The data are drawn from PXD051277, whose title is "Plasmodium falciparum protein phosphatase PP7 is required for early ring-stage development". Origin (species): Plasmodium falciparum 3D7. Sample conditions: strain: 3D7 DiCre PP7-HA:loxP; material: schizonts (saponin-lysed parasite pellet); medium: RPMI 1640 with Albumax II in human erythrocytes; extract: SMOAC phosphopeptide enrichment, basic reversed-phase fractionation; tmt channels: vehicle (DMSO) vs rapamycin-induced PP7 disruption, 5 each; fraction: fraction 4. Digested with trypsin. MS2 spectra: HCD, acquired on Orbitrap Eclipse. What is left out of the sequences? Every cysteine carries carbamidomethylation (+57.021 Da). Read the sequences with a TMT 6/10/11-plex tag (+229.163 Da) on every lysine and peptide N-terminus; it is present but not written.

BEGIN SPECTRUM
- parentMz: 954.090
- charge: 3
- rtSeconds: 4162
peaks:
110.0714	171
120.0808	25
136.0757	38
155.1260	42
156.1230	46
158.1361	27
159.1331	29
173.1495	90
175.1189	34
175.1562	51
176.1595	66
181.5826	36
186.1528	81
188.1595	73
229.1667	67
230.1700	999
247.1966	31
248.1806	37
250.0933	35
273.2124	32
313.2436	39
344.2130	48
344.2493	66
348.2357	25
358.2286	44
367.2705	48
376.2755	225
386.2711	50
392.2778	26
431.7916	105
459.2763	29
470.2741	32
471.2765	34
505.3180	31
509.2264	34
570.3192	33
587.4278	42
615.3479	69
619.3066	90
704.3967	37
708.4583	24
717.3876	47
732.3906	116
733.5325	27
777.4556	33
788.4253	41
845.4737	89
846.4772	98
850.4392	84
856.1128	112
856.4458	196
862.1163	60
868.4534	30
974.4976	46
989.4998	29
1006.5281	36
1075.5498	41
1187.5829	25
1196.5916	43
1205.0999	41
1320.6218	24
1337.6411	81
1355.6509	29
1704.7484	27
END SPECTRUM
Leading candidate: RNSFASNS[Phospho]FDS[Phospho]S[Phospho]NDEKK
Confidence: 0.80
Alternative assignments: none of these, 0.20
Annotated peaks: 230.1700 is tag ion, 376.2755 is y1, 431.7916 is y3²⁺, 1337.6411 is b10-H3PO4, 386.2711 is b1, 367.2705 is y2²⁺, 717.3876 is b4-NH3, 1075.5498 is b8-H3PO4, 788.4253 is b5-NH3, 1006.5281 is b7, 570.3192 is b3-NH3, 989.4998 is b7-NH3, 733.5325 is y2, 120.0808 is immonium F